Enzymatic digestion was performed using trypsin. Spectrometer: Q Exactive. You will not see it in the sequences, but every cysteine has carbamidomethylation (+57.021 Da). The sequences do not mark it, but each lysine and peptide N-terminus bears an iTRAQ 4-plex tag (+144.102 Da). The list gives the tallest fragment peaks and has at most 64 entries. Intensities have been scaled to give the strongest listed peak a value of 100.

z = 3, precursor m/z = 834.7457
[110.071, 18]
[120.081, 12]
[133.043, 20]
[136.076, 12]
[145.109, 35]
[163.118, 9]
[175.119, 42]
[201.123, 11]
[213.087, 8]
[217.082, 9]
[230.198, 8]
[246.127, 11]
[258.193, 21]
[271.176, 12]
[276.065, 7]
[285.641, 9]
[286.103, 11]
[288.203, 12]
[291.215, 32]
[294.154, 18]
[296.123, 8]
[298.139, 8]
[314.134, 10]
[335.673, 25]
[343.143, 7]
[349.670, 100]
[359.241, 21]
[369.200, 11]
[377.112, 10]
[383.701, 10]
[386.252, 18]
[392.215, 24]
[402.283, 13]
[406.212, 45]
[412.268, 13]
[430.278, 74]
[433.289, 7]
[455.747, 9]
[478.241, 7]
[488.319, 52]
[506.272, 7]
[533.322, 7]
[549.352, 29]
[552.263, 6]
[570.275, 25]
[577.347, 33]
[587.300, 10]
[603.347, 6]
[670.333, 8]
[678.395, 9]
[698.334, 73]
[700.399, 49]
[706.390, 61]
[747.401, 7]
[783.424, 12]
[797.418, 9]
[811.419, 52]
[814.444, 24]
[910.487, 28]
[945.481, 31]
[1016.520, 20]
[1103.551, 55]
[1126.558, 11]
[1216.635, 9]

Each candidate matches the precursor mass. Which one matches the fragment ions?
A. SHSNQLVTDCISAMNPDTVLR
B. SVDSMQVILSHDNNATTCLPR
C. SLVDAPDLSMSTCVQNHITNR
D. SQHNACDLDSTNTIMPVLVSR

A (SHSNQLVTDCISAMNPDTVLR). The number of matched b and y ions is 21 for A, 1 for B, 1 for C and 1 for D.

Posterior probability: 99%
Ions assigned:
* 175.12 = y1
* 288.20 = y2
* 488.32 = y4
* 603.35 = y5
* 700.40 = y6
* 814.44 = y7
* 945.48 = y8
* 1016.52 = y9
* 1103.55 = y10
* 1216.64 = y11
* 369.20 = b2
* 570.28 = b4
* 285.64 = b4++
* 698.33 = b5
* 349.67 = b5++
* 811.42 = b6
* 406.21 = b6++
* 910.49 = b7
* 455.75 = b7++
* 506.27 = b8++
* 1126.56 = b9
* 271.18 = y2-NH3
* 797.42 = y7-NH3
* 552.26 = b4-H2O
* 783.42 = a6
* 201.12 = VT internal
* 213.09 = PD internal
* 217.08 = TD internal
* 276.07 = DC internal
* 296.12 = PDT-H2O internal
* 314.13 = PDT internal
* 343.14 = MNP internal
* 377.11 = TDC internal
* 110.07 = immonium H
* 133.04 = immonium C(cam)
* 145.11 = whole tag